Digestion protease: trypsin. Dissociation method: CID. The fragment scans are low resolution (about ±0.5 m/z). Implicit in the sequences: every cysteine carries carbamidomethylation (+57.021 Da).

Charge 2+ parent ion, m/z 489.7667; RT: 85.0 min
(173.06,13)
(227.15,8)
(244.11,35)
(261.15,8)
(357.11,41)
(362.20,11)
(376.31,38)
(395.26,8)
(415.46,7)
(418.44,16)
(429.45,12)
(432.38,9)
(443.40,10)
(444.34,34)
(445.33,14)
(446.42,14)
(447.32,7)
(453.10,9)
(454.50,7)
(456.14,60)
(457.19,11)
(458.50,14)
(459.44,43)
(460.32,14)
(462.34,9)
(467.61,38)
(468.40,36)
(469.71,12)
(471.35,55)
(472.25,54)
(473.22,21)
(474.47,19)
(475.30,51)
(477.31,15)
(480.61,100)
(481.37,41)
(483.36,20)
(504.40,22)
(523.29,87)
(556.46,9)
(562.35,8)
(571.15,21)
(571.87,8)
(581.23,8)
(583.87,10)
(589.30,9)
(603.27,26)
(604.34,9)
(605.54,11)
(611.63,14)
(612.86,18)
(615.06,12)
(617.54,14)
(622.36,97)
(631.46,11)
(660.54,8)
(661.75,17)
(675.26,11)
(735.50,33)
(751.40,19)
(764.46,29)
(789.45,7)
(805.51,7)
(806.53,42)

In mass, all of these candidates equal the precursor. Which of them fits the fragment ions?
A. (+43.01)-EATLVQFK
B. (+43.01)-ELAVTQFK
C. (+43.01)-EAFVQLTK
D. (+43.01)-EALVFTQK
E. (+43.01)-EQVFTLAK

The answer is D, (+43.01)-EALVFTQK.

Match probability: 90%
Peak labels: 376.31 y3; 523.29 y4; 622.36 y5; 735.50 y6; 806.53 y7; 173.06 b1; 244.11 b2; 357.11 b3; 456.14 b4; 603.27 b5; 789.45 y7-NH3; 227.15 b2-NH3; 480.61 parent-H2O²⁺; 457.19 b4 13C